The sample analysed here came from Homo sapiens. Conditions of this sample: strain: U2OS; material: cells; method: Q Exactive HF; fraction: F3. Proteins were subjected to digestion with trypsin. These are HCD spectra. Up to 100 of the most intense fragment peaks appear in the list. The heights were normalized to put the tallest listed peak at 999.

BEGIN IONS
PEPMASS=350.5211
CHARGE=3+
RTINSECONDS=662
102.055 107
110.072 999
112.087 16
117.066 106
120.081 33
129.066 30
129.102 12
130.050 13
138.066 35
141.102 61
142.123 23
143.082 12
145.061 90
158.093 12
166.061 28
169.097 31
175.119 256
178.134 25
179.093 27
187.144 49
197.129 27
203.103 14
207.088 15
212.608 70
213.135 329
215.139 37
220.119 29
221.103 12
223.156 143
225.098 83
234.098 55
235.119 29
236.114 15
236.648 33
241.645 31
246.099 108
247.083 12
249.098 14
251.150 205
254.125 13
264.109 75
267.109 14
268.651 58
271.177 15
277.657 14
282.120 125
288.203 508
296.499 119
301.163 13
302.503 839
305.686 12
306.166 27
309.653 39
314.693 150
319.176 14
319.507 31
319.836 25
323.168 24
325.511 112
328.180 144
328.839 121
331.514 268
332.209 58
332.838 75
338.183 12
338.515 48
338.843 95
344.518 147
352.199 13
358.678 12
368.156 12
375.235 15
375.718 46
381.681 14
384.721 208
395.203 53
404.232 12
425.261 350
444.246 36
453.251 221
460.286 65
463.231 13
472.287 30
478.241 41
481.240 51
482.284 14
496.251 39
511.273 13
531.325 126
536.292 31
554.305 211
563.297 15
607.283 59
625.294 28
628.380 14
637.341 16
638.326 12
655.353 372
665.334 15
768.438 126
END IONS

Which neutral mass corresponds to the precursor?
1048.541 Da, obtained as 3 × (m/z − 1.00728).

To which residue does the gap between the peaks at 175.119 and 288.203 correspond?
The match is leucine or isoleucine (L/I): gap 113.084, residue mass 113.084.

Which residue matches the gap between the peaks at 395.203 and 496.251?
Here the gap is 101.048, a match for threonine (T) with its residue mass of 101.048.

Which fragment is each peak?
y(1) at 175.12, y(2) at 288.20, y(3) at 425.26, y(3)(2+) at 213.14, y(4) at 554.31, y(4)(2+) at 277.66, y(5) at 655.35, y(5)(2+) at 328.18, y(6) at 768.44, y(6)(2+) at 384.72, y(7)(2+) at 453.25, y(7)(3+) at 302.50, y(8)(3+) at 331.51, b(2) at 145.06, b(3) at 282.12, b(4) at 395.20, b(5) at 496.25, b(6) at 625.29, b(7)(2+) at 381.68, y(1)-NH3 at 158.09, y(2)-NH3 at 271.18, y(4)-H2O at 536.29, y(4)-H2O(2+) at 268.65, y(5)-H2O at 637.34, y(5)-NH3 at 638.33, y(5)-H2O(2+) at 319.18, y(6)-H2O(2+) at 375.72, y(7)-H2O(2+) at 444.25, b(3)-H2O at 264.11, b(5)-H2O at 478.24, b(6)-H2O at 607.28, a(2) at 117.07, a(3) at 254.13, p-H2O(3+) at 344.52, int(LT-CO) at 187.14, int(LT-H2O) at 197.13, int(SH-H2O) at 207.09, int(LT) at 215.14, int(HL-CO) at 223.16, int(SH) at 225.10, int(EH-H2O) at 249.10, int(HL) at 251.15, int(EH) at 267.11, int(SHL) at 338.18, int(HLT) at 352.20, int(TEH) at 368.16, int(HLTE) at 481.24, E immonium at 102.06, H immonium at 110.07, R-NH3 immonium at 112.09

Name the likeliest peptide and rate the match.
GSHLTEHLR (0.99)